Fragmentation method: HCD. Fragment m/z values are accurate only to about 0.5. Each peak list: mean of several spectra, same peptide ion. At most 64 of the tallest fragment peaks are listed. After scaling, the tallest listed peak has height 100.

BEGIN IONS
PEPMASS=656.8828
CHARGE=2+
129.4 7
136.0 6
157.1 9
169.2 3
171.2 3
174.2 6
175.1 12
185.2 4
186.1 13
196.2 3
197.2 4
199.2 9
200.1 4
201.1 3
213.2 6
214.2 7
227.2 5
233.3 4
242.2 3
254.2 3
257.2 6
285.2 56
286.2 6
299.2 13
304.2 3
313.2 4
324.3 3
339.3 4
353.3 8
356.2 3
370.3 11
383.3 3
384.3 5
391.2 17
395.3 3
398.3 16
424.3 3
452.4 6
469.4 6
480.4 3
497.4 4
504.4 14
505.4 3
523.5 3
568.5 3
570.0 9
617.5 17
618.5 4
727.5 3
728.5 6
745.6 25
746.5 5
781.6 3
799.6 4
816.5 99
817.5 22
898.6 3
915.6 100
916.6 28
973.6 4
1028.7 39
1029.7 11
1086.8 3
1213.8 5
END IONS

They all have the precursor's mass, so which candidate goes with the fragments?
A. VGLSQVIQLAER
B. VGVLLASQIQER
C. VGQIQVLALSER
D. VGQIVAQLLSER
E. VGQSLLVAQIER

D, which is VGQIVAQLLSER.

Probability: 99%
Peak assignments:
ion	m/z
y1	175.1
y2	304.2
y3	391.2
y4	504.4
y5	617.5
y6	745.6
y7	816.5
y8	915.6
y9	1028.7
y11	1213.8
b2	157.1
b3	285.2
b4	398.3
b5	497.4
b6	568.5
y6-H2O	727.5
y6-NH3	728.5
y7-NH3	799.6
y8-NH3	898.6
y10-H2O++	570.0
b5-NH3	480.4
a3	257.2
a4	370.3
a5	469.4
a8	781.6
y4 iso1	505.4
y5 iso1	618.5
y6 iso1	746.5
y7 iso1	817.5
y8 iso1	916.6
y9 iso1	1029.7